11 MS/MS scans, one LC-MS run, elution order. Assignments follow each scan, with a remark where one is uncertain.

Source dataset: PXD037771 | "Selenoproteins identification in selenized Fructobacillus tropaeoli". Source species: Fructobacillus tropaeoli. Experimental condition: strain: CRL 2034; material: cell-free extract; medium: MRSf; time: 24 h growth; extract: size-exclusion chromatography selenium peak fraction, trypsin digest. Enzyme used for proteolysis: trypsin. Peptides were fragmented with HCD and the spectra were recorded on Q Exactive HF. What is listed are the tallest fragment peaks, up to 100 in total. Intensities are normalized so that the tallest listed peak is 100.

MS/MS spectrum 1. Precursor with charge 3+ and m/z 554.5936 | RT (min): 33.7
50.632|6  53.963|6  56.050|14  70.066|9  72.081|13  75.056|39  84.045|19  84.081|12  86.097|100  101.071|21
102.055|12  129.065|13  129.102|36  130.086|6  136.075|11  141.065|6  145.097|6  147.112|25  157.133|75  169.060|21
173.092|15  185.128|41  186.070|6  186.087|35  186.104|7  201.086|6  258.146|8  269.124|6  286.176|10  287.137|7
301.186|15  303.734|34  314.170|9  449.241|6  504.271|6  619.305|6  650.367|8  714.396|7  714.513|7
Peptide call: no peptide assigned
Neutral mass: 1660.759 Da

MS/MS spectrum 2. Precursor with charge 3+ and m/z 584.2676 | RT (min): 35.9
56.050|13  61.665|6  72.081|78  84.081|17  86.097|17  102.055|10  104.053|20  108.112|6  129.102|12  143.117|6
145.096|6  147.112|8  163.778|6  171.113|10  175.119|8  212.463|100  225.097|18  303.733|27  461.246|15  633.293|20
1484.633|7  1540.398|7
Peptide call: unidentified
Neutral mass: 1749.781 Da

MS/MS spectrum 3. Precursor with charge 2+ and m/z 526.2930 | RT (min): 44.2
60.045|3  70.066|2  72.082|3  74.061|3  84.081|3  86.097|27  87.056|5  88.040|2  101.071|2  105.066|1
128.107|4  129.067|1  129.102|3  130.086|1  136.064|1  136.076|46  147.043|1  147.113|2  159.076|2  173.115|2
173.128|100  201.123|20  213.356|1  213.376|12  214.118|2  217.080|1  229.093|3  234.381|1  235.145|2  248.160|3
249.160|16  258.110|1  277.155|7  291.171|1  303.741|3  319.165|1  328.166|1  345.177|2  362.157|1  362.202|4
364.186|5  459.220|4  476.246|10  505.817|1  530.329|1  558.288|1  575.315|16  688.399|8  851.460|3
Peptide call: unknown
Neutral mass: 1050.571 Da

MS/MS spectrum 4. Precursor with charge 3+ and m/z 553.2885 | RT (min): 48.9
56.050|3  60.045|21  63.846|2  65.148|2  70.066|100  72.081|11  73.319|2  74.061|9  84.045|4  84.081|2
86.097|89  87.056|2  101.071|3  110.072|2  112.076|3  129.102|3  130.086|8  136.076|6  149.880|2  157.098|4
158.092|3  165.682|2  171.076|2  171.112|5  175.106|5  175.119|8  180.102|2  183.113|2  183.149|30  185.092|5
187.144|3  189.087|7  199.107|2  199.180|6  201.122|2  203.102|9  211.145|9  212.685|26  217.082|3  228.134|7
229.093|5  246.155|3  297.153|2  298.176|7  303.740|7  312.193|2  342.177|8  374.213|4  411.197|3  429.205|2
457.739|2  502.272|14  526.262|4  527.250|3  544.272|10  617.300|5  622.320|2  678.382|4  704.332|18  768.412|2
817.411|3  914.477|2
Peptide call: no peptide assigned
Neutral mass: 1656.844 Da

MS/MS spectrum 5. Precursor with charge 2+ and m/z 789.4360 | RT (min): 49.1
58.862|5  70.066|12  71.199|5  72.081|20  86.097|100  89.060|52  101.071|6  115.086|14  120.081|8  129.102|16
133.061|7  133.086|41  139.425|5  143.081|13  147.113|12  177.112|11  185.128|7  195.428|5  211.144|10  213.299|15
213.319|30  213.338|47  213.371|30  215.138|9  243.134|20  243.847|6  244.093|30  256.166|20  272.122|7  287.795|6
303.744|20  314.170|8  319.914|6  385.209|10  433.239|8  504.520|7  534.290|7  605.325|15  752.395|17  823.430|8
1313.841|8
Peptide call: unidentified
Neutral mass: 1576.857 Da

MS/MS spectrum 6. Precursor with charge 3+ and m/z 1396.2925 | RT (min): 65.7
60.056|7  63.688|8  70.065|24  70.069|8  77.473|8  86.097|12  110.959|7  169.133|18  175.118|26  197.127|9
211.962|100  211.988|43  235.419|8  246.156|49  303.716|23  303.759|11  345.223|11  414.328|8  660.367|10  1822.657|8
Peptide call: LEPVEMDDESPEAALAESQEEADNSQSPVSDQVSDLVAR
Match confidence: tentative
Neutral mass: 4185.856 Da
Annotation: 246.156 (y(2)), 175.118 (y(1)), 70.065 (imm(P)), 86.097 (imm(L/I)), 345.223 (y(3)), 660.367 (y(6))

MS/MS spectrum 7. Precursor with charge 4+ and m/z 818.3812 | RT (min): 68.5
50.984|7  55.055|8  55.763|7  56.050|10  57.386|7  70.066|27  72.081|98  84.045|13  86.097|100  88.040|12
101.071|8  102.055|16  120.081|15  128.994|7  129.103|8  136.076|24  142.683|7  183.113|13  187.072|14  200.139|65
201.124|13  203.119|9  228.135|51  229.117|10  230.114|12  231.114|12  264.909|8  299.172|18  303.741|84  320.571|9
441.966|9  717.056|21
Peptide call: no peptide assigned
Neutral mass: 3269.496 Da

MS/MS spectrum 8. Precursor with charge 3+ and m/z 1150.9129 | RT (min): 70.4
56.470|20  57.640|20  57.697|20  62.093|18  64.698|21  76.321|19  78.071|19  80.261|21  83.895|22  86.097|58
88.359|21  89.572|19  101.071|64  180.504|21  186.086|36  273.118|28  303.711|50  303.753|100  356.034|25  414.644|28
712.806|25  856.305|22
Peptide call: no confident match
Neutral mass: 3449.717 Da

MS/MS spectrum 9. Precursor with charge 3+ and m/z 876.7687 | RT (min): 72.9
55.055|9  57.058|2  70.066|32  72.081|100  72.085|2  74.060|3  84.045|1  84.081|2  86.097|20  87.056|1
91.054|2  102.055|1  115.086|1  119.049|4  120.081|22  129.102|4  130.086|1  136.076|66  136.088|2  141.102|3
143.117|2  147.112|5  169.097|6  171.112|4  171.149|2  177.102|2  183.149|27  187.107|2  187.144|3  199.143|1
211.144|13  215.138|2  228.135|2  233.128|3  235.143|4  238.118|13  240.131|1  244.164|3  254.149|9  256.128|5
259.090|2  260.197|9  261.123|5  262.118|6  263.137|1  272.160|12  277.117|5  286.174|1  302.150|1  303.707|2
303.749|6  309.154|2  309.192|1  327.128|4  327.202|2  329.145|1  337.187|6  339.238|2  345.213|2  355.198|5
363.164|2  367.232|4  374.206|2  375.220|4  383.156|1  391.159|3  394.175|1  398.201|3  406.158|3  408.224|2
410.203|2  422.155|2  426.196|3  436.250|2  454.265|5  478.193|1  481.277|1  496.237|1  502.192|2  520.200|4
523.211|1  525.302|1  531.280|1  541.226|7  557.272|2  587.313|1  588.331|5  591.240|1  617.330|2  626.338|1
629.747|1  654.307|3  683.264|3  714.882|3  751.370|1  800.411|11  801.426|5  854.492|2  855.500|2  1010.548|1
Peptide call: no confident match
Neutral mass: 2627.284 Da

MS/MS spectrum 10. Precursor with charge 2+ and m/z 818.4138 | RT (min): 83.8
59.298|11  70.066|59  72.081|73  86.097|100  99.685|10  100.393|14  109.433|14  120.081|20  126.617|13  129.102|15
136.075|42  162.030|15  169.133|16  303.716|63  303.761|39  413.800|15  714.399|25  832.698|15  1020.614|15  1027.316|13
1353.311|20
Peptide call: unassigned
Neutral mass: 1634.813 Da

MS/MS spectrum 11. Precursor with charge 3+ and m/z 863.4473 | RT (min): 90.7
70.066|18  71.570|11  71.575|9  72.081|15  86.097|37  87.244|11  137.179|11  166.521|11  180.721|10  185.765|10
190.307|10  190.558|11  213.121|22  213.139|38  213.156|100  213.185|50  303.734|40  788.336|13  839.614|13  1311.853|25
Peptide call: no confident match
Neutral mass: 2587.320 Da